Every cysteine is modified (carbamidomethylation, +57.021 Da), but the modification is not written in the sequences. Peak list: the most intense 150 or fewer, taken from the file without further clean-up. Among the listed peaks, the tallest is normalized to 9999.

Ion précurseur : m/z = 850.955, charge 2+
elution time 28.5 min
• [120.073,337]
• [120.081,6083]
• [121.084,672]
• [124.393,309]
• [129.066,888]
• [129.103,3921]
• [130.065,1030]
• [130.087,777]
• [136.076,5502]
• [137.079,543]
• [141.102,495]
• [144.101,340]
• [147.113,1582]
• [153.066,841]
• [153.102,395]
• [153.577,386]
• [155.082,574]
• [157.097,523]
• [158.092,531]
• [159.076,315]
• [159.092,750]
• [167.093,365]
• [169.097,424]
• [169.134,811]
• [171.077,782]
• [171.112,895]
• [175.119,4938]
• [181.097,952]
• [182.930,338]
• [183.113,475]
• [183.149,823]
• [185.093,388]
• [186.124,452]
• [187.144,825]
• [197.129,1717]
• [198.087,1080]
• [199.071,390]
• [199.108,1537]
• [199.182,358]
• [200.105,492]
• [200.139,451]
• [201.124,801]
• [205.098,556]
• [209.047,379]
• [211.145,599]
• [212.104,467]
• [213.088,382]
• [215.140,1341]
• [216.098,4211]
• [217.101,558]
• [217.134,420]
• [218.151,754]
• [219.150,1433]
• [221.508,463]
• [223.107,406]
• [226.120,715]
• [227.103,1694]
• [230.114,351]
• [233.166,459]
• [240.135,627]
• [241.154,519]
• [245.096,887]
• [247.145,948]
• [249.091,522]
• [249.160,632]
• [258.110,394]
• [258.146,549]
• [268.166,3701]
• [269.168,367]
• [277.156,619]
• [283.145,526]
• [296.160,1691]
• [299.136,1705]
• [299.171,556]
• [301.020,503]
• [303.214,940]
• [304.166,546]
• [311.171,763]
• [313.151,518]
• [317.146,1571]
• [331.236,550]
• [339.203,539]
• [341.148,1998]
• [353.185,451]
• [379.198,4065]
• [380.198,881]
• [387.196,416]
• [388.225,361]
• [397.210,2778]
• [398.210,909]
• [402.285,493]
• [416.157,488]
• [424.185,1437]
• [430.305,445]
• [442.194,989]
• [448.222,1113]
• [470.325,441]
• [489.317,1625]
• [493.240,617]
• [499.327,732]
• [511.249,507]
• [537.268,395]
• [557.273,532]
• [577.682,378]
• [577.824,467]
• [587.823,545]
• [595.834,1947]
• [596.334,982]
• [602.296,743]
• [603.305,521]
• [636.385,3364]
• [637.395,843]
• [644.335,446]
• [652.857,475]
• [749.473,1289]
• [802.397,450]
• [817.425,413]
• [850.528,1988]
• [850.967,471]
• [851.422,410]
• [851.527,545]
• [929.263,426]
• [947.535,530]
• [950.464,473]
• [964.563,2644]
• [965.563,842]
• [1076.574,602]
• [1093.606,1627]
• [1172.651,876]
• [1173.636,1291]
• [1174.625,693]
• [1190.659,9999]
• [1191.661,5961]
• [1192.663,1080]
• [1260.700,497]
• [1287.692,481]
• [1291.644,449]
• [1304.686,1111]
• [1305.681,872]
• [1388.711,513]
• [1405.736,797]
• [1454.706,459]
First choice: (-17.03)-QAITNPENTIFSVKR
Match confidence: confident
Mods: cyclisation to pyroglutamate on the N-terminus
Elemental formula: C75H121N21O24
Monoisotopic mass: 1699.8893 Da
Intensity explained: 57%
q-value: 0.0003
Marked peaks: y10 = 1190.659; imm. F = 120.081; y10+i = 1191.661; y1 = 175.119; internal TN = 216.098; b4-H2O = 379.198; a3 = 268.166; y5 = 636.385; b4 = 397.210; y8 = 964.563; internal NPE = 341.148; y10(2+) = 595.834; internal IT-H2O = 197.129; internal PE = 227.103; b3 = 296.160; y9 = 1093.606; y4 = 489.317; internal PE-CO = 199.108; internal IT = 215.140; y10-NH3 = 1173.636; y6 = 749.473; y11 = 1304.686; y10+2i = 1192.663; internal TN-H2O = 198.087; internal TNPE = 442.194; y10(2+)+i = 596.334; y2 = 303.214; b4+i = 398.210; b4-H2O+i = 380.198; y10-H2O = 1172.651; y11+i = 1305.681; y8+i = 965.563; internal IT-CO = 187.144; y12 = 1405.736; imm. F+i = 121.084; b5-H2O = 493.240; y9-NH3 = 1076.574; a2 = 155.082; internal TN+i = 217.101; y1-NH3 = 158.092; y8-NH3 = 947.535; internal TNP = 313.151; y12-NH3 = 1388.711; b5 = 511.249; y3 = 402.285; y11-NH3 = 1287.692; y11(2+) = 652.857; internal NP = 212.104; y11-NH3(2+) = 644.335; a3+i = 269.168

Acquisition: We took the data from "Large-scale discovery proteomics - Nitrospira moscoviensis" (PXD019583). The specimen is from Nitrospira moscoviensis. For digestion, trypsin was used. Mass spectrometer used: Q Exactive.